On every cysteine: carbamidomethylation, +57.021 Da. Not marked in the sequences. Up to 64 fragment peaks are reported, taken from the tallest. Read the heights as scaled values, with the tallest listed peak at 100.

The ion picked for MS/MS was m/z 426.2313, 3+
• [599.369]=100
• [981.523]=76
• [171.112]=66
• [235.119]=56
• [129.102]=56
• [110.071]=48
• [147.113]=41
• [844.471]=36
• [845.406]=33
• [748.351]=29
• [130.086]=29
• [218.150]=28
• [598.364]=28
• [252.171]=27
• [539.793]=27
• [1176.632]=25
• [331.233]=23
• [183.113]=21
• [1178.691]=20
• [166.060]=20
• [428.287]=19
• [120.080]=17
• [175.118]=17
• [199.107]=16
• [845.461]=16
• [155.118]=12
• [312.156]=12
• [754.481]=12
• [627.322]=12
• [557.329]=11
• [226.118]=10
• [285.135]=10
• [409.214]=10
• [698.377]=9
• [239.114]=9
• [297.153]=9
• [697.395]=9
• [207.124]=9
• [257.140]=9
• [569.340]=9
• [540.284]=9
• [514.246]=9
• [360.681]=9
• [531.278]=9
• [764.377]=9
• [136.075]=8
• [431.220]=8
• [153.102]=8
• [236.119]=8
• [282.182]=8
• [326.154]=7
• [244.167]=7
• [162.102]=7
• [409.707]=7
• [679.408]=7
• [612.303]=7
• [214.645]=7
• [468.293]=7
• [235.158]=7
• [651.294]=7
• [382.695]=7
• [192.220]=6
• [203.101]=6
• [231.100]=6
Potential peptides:
  TPPHFQTHLAK, 99%
Error: -0.3 ppm
Intensity explained: 44%
Backbone bonds with an ion: 9 of 10
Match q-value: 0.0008
Measured neutral mass: 1275.672 Da
Residues whose order the peaks leave open: T1-P2
Identified fragments: 110.071 (Imm-H), 120.080 (Imm-F), 129.102 (y1-H2O), 130.086 (y1-NH3), 147.113 (y1), 171.112 (a2), 199.107 (b2), 218.150 (y2), 331.233 (y3), 468.293 (y4), 531.278 (y9-NH3^2), 539.793 (y9^2), 569.340 (y5), 697.395 (y6), 748.351 (int PHFQTH), 844.471 (y7), 981.523 (y8)

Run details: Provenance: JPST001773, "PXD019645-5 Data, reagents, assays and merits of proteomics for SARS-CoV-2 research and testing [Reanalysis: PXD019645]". Peptides were generated by digestion with trypsin. These spectra were measured on Orbitrap Fusion Lumos.